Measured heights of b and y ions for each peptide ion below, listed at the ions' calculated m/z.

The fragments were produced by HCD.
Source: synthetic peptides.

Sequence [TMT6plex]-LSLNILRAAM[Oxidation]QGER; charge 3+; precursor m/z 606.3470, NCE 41
  175.119; 79% y1
  304.162; 3% y2
  343.254; 20% b1
  361.183; 12% y3
  430.286; 28% b2
  489.242; 18% y4
  520.345; 21% b7++
  543.370; 32% b3
  555.863; 8% b8++
  591.382; 21% b9++
  636.277; 2% y5
  657.413; 100% b4
  664.900; 4% b10++
  707.314; 2% y6
  728.929; 1% b11++
  737.893; 1% y13++
  757.440; 7% b12++
  770.497; 40% b5
  778.351; 4% y7
  821.961; 1% b13++
  883.581; 12% b6
  1181.757; 2% b9

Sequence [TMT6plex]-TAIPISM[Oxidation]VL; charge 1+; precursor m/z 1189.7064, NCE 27
  331.218; 4% b1
  402.255; 17% b2
  465.238; 2% y4
  515.339; 100% b3
  612.392; 2% b4
  675.375; 40% y6
  725.476; 23% b5
  788.459; 3% y7
  812.508; 11% b6
  859.496; 1% y8
  959.543; 11% b7
  1058.612; 18% b8

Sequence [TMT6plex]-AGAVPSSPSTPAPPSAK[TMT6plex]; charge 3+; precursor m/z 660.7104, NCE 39
  301.207; 5% b1
  316.202; 43% y4++
  358.229; 4% b2
  364.729; 93% y5++
  376.276; 14% y1
  429.266; 43% b3
  447.313; 15% y2
  528.334; 100% b4
  534.345; 27% y3
  631.398; 51% y4
  712.419; 13% b6
  728.450; 74% y5
  799.451; 33% b7
  896.540; 13% y7
  983.536; 3% b9
  1084.584; 4% b10
  1252.673; 2% b12

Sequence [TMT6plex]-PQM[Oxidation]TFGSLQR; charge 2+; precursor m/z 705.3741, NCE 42
  175.119; 100% y1
  303.178; 11% y2
  327.223; 2% b1
  416.262; 14% y3
  455.282; 39% b2
  503.294; 6% y4
  560.315; 11% y5
  602.317; 3% b3
  703.365; 6% b4
  707.383; 66% y6
  808.431; 18% y7
  850.433; 2% b5
  907.455; 4% b6
  994.487; 3% b7

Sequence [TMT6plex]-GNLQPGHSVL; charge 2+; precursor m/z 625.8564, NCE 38
  132.102; 2% y1
  231.170; 1% y2
  287.192; 2% b1
  401.235; 15% b2
  455.261; 6% y4
  467.259; 34% b7++
  510.775; 30% b8++
  512.283; 1% y5
  514.319; 27% b3
  560.309; 4% b9++
  609.336; 8% y6
  642.377; 100% b4
  739.430; 3% b5
  796.451; 42% b6

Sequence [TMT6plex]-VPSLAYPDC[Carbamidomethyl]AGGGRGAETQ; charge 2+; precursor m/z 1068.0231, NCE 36
  147.076; 3% y1
  248.124; 3% y2
  329.239; 100% b1
  426.291; 2% b2
  513.323; 7% b3
  626.407; 13% b4
  638.273; 2% y13++
  661.326; 1% y6
  697.445; 20% b5
  718.348; 3% y7
  719.804; 1% y14++
  775.369; 2% y8
  815.914; 2% b14++
  832.391; 4% y9
  860.508; 15% b6
  903.428; 4% y10
  903.907; 1% y18++
  944.465; 2% b17++
  994.989; 2% b18++
  1063.458; 44% y11
  1072.588; 7% b8
  1178.485; 4% y12
  1275.538; 42% y13
  1438.602; 9% y14
  1509.639; 7% y15
  1709.755; 2% y17
  1806.807; 23% y18

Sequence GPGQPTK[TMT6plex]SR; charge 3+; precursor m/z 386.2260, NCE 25
  155.081; 12% b2
  175.119; 4% y1
  212.103; 4% b3
  340.162; 9% b4
  360.732; 1% y4++
  409.258; 100% y5++
  448.264; 2% b7++
  473.288; 7% y6++
  501.798; 69% y7++
  550.325; 1% y8++
  817.509; 2% y5

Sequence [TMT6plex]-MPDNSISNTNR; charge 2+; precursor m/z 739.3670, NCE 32
  175.119; 17% y1
  289.162; 2% y2
  361.211; 100% b1
  390.210; 3% y3
  458.263; 2% b2
  504.252; 2% y4
  559.265; 8% y10++
  573.290; 40% b3
  591.284; 8% y5
  687.333; 5% b4
  704.369; 4% y6
  774.365; 11% b5
  791.401; 4% y7
  887.449; 14% b6
  905.444; 43% y8
  974.481; 5% b7
  1020.470; 4% y9
  1088.524; 4% b8
  1117.523; 76% y10
  1189.572; 3% b9
  1303.615; 4% b10

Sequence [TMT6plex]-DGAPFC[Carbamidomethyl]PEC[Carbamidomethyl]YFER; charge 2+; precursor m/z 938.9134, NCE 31
  175.119; 34% y1
  345.197; 44% b1
  402.219; 23% b2
  473.256; 100% b3
  717.377; 18% b5
  774.324; 22% y5
  877.408; 44% b6
  1000.419; 40% y7
  1103.503; 14% b8
  1160.450; 18% y8
  1307.518; 5% y9
  1404.571; 98% y10
  1426.597; 6% b10
  1475.608; 5% y11
  1532.630; 50% y12
  1573.665; 4% b11
  1702.708; 15% b12

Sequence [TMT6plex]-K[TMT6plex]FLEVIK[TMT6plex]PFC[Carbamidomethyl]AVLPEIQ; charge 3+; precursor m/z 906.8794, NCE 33
  147.076; 6% y1
  260.160; 11% y2
  424.294; 1% b3++
  486.256; 31% y4
  488.815; 4% b4++
  538.349; 5% b5++
  587.428; 3% b1
  594.891; 4% b6++
  599.340; 5% y5
  734.497; 1% b2
  773.520; 44% b7++
  895.581; 4% b9++
  975.596; 7% b10++
  976.623; 3% b4
  1011.115; 29% b11++
  1060.649; 81% b12++
  1075.692; 2% b5
  1117.191; 100% b13++
  1188.776; 2% b6
  1230.239; 19% b15++
  1286.781; 2% b16++
  1546.034; 2% b7